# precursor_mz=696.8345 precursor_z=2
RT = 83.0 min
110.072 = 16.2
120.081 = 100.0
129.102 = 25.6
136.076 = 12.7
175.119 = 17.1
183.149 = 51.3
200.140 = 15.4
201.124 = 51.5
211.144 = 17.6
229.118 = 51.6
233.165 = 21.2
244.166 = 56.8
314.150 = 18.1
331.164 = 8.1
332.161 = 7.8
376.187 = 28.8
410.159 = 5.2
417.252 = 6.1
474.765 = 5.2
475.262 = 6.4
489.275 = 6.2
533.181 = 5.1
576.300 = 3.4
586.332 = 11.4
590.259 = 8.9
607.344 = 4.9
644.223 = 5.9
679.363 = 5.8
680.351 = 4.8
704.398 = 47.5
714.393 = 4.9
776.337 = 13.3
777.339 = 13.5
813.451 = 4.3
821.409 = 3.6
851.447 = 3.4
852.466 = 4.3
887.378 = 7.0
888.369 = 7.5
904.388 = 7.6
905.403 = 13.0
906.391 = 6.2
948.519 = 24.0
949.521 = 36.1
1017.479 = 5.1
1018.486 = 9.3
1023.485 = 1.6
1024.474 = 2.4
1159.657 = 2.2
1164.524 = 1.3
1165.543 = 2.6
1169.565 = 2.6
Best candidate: DLFIQWCQDPK - very strong, 99%
PTMs: none
Elemental formula: C64H93N15O18S
Theoretical neutral mass: 1391.6544 Da
Cleavages seen: 6 of 10
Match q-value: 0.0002
Protein match: Cleavage and polyadenylation specificity factor subunit 2 (Cpsf2, O35218)
Location: 340-350
Organism: Mus musculus
Precursor neutral mass: 1391.654 Da
Order not fixed by the main ion series: D1-L2, C7-D9, P10-K11
Labelled peaks: imm F (120.081), y1-H2O (129.102), a2 (201.124), b2 (229.118), y2 (244.166), b3 (376.187), b4 (489.275), internal WCQD (533.181), y5 (590.259), y6 (776.337), y7-NH3 (887.378), y7 (904.388), y8 (1017.479)
Probable second peptide in the scan: FSPIPFPPLSYK (2+), giving b3 (332.161), y5 (607.344), y6 (704.398), y8 (948.519)

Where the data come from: This one is from Mus musculus. Recorded for this sample: material: nuclear extract; extract: GFP-trap immunoprecipitate. The peptides come from proteins digested with trypsin. Fragmentation by HCD; spectra measured on Q Exactive HF-X.